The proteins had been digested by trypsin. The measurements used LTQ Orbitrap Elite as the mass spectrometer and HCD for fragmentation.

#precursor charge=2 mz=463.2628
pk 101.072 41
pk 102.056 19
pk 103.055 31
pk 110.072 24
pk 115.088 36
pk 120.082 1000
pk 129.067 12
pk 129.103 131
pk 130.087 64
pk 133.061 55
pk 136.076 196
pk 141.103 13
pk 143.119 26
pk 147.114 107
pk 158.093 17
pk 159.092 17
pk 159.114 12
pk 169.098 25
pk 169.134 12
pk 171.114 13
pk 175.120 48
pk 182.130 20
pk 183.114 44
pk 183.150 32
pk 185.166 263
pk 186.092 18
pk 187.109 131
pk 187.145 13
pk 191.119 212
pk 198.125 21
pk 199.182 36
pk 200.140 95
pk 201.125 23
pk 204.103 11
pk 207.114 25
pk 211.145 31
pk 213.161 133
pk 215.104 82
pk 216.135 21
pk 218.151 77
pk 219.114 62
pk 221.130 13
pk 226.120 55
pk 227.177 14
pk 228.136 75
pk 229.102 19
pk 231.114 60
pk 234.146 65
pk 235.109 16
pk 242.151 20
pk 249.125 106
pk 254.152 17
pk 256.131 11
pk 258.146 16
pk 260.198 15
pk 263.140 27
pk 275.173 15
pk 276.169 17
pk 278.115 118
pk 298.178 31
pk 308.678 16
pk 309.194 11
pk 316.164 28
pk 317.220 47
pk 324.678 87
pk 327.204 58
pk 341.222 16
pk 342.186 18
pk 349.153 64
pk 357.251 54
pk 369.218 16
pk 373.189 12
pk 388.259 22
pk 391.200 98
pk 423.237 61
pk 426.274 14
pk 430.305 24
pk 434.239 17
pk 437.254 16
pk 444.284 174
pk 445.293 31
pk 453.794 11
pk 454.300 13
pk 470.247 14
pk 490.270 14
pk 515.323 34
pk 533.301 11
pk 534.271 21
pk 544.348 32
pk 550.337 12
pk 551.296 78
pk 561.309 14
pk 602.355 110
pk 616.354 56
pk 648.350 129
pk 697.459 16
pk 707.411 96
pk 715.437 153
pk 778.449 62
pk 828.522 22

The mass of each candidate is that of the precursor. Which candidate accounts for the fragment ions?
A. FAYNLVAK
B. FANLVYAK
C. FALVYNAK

A, namely FAYNLVAK.

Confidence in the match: firm
Annotation:
147.114 → y1+
218.151 → y2+
317.220 → y3+
430.305 → y4+
544.348 → y5+
707.411 → y6+
778.449 → y7+
219.114 → b2+
129.103 → y1-H2O+
130.087 → y1-NH3+
200.140 → y2-H2O+
201.125 → y2-NH3+
191.119 → a2+
327.204 → int(NLV)
349.153 → int(AYN)
391.200 → int(YNL)
490.270 → int(YNLV)
120.082 → imm(F)
136.076 → imm(Y)